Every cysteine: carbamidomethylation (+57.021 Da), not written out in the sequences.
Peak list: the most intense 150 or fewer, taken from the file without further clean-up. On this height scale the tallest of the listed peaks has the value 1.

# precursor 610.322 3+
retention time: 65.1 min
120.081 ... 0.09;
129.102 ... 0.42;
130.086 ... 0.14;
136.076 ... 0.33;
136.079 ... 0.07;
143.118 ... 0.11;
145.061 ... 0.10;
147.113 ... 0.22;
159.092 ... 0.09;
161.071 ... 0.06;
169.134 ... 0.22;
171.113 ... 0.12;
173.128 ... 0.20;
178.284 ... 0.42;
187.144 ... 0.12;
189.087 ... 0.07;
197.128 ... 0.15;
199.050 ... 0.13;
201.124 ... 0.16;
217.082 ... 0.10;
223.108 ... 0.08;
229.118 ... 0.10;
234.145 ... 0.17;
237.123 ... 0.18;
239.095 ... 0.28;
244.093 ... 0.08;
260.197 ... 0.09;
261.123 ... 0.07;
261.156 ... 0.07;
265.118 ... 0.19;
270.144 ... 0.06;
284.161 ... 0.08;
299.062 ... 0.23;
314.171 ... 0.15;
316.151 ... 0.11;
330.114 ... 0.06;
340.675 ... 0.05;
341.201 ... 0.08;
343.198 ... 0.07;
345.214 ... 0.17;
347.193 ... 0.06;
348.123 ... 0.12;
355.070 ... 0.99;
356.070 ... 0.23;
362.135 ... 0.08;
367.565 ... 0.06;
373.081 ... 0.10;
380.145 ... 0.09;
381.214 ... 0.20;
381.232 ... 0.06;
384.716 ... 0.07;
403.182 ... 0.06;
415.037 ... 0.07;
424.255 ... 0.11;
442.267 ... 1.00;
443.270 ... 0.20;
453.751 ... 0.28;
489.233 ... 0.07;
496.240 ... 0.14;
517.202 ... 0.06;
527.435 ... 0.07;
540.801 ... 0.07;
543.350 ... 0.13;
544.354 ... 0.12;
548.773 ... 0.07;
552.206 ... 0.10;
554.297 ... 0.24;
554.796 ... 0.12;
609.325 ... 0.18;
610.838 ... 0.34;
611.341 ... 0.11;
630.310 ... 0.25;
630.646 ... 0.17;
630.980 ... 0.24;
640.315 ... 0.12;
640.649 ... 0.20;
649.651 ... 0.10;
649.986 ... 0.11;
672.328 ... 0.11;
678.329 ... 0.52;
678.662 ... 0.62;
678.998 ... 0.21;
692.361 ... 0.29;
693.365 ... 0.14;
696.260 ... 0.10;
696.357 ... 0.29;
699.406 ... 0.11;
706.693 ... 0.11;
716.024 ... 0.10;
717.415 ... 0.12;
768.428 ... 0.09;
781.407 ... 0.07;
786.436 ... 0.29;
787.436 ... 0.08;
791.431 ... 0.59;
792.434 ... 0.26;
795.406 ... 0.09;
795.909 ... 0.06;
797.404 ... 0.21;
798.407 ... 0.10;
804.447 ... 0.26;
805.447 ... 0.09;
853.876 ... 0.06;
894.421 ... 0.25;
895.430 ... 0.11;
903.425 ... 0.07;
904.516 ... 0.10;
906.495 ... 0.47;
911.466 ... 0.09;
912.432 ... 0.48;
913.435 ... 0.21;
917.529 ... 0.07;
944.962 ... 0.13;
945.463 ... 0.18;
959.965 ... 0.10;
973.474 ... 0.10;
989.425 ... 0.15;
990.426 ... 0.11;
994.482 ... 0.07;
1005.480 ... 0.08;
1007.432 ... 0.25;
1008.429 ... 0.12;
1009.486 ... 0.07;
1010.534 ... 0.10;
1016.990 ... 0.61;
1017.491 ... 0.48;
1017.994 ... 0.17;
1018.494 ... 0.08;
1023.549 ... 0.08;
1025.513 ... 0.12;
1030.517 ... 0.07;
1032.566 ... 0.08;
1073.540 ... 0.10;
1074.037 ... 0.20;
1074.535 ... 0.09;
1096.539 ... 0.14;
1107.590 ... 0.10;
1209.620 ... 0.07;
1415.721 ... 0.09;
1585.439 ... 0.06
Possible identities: {"KITSLSSSLDTSLDFSK": 0.99}
Modifications: none
Formula: C79H133N19O30
Calculated mass: 1827.9466 Da
Intensity explained: 19%
Bonds covered: 10 of 16
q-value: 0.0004
Protein: UV radiation resistance-associated gene protein (UVRAG, Q9P2Y5)
Species: Homo sapiens
Marked peaks: 147.113 [y1] | 234.145 [y2] | 381.214 [y3] | 496.240 [y4] | 696.357 [y6] | 797.404 [y7] | 912.432 [y8] | 1025.513 [y9] | 543.350 [b5] | 717.415 [b7] | 804.447 [b8] | 917.529 [b9] | 1032.566 [b10] | 129.102 [y1-H2O] | 130.086 [y1-NH3] | 894.421 [y8-H2O] | 699.406 [b7-H2O] | 786.436 [b8-H2O] | 120.081 [immonium F] | 787.436 [b8-H2O isotope] | 798.407 [y7 isotope] | 805.447 [b8 isotope] | 895.430 [y8-H2O isotope] | 913.435 [y8 isotope]

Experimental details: This one is from Homo sapiens. Sample conditions: material: SDS-PAGE gel band of crosslinked product (~126 kDa); treatment: crosslinking with Rab5a(Q79L)-GTP carrying BrCO6K at position 84; crosslinking partner: VPS34 complex II. The digest was prepared with trypsin. The instrument was Orbitrap Fusion Lumos.